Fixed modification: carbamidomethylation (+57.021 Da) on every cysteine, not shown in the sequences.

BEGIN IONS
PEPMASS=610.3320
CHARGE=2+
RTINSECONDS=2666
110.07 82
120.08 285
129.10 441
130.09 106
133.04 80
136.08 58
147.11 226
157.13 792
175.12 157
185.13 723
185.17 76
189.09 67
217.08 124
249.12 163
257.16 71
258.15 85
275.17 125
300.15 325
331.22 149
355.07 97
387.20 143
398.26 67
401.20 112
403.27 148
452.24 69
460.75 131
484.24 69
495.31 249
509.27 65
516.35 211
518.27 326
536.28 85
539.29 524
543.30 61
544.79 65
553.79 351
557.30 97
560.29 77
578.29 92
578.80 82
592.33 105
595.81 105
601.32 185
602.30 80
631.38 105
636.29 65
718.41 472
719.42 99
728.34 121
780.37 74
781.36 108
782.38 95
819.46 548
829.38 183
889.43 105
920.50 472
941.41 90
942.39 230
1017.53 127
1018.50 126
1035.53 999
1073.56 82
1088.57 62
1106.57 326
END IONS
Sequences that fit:
1. LADTTSDLKQK | 0.99
Monoisotopic mass: 1218.6456 Da | Bonds covered: 10 of 10 | Observed mass: 1218.649 Da | Cleavage: one end was not made by the enzyme | Residues the ladder does not order: none
Fragment ions: 129.10 is y1-18, 130.09 is y1-17, 147.11 is y1, 157.13 is a2, 185.13 is b2, 189.09 is TS internal, 217.08 is DT internal, 257.16 is y2-18, 258.15 is y2-17, 275.17 is y2, 300.15 is b3, 401.20 is b4, 403.27 is y3, 460.75 is y8^2, 484.24 is b5-18, 509.27 is y9-18^2, 516.35 is y4, 518.27 is y9^2, 544.79 is y10-18^2, 553.79 is y10^2, 601.32 is parent-18^2, 631.38 is y5, 718.41 is y6, 819.46 is y7, 920.50 is y8, 1017.53 is y9-18, 1018.50 is y9-17, 1035.53 is y9, 1088.57 is y10-18, 1106.57 is y10

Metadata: Enzymatic digestion was performed using trypsin. Acquisition details: instrument Orbitrap Exploris 480, fragmentation HCD.